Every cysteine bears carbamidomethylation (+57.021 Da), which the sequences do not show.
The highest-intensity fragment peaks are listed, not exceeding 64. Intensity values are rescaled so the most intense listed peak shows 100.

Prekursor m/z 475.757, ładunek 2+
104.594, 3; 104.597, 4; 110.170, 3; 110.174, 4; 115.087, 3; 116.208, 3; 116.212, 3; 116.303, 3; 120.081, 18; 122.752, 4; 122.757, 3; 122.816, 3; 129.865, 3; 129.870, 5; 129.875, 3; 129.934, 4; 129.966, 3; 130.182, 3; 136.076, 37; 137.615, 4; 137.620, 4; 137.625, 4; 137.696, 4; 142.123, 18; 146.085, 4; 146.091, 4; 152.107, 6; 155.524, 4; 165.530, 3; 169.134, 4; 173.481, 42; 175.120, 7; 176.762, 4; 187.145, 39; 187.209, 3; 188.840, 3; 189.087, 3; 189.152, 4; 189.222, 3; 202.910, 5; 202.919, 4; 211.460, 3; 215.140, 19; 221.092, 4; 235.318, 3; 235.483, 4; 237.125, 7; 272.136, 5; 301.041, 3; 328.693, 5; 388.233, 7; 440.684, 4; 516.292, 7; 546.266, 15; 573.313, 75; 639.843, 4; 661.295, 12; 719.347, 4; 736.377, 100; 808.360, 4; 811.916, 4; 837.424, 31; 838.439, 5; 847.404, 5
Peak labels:
175.120: y1 +R
388.233: y3 +VN
516.292: y4 +Q
573.313: y5 +G
736.377: y6 +Y
837.424: y7 +T
215.140: b2 +LT
272.136: y2-17
719.347: y6-17
187.145: a2
221.092: int(YG)
136.076: immonium Y
Proposed peptides:
1) LTYGQVNR (confidence 0.99)
Calculated monoisotopic mass: 949.4981 Da
Explained intensity: 54%
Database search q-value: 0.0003
Order not fixed by the main ion series: V6-N7

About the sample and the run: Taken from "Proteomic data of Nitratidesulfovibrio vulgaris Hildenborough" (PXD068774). The sample was obtained from Nitratidesulfovibrio vulgaris str. Hildenborough. Experimental condition: strain: Hildenborough DSM 644; material: whole cell pellet; treatment: no sulfamethoxazole; dose: 0 µM; medium: hydrogen, acetate, sulfate; time: day 31, late stationary phase; extract: tryptic digest of crude extract. The protease here was trypsin. Fragmentation was carried out by HCD, with Orbitrap Fusion as the instrument.